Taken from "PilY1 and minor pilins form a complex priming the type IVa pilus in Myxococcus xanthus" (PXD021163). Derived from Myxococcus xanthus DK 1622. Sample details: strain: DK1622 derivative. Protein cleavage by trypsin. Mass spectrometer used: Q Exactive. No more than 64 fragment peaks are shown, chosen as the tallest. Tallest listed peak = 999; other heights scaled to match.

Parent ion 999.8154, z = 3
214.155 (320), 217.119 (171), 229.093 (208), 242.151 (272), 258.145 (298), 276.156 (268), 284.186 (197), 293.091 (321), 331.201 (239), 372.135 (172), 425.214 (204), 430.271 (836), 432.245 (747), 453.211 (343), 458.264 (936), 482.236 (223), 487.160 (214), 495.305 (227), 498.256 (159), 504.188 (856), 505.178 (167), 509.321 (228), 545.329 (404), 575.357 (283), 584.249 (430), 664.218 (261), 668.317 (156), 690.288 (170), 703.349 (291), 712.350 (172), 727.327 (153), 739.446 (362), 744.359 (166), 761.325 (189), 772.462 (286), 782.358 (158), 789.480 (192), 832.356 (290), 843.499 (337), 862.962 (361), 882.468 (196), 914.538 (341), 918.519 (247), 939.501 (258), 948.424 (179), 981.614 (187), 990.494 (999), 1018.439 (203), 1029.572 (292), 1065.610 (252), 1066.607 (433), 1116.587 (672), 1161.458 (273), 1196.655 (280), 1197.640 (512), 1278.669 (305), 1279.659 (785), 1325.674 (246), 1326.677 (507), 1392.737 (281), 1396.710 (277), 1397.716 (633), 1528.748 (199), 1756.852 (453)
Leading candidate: SSGMANAAAAWLDDSSAIYSNAANILGVEK [90%]
Modified residues: none
Elemental formula: C128H201N35O46S
Error: +1.9 ppm
Intensity explained: 23%
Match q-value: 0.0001
Source protein: Outer membrane protein P1 (MXAN_7040, Q1CWS0)
Protein positions: 30-59
Neutral mass: 2996.424 Da
Residues whose order the peaks leave open: S1-A8, L12-I18, Y19-N21, N24-I25, G27-V28, E29-K30
What each peak is: y2 at 276.156, y4 at 432.245, y5 at 545.329, y7 at 772.462, y8 at 843.499, y9 at 914.538, y12 at 1278.669, y19^2 at 990.494, b8 at 690.288, b9 at 761.325, b10 at 832.356, b11 at 1018.439, y2-H2O at 258.145